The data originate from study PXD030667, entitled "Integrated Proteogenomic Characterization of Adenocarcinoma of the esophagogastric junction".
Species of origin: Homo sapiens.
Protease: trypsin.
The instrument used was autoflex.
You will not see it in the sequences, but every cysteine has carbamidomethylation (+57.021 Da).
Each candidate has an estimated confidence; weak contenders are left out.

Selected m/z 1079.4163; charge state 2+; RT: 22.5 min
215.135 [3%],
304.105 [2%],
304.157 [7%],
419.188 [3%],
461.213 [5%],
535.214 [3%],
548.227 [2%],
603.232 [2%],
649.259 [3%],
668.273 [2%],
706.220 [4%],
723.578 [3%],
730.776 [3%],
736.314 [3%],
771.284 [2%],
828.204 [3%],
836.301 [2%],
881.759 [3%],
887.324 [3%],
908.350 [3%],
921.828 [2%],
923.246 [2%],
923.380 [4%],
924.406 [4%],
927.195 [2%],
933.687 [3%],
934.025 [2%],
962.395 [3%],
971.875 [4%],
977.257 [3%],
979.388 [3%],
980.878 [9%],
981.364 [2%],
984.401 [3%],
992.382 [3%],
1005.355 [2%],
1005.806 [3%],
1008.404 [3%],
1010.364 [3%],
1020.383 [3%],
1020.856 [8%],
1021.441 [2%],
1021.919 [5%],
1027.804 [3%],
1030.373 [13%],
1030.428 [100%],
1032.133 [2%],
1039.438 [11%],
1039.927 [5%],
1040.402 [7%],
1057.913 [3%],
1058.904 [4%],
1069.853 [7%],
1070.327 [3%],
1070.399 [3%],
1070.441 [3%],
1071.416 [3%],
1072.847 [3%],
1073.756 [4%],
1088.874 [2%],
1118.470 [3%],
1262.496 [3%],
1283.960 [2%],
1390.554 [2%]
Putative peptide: MQNTDDEERPQLS(ph)DDER
How sure: moderate, 75%
Other possibilities: MQNT(ph)DDEERPQLSDDER (very weak, 15%)
Source protein: RNA polymerase-associated protein LEO1 (LEO1, Q8WVC0)
Protein positions: 185-201
Precursor neutral mass: 2156.818 Da
Peak labels under the best match: 304.16 = y2 | 419.19 = y3 | 992.38 = b16^2 | 603.23 = y5-98 | 1030.43 = prec-98^2 | 1070.40 = prec-18^2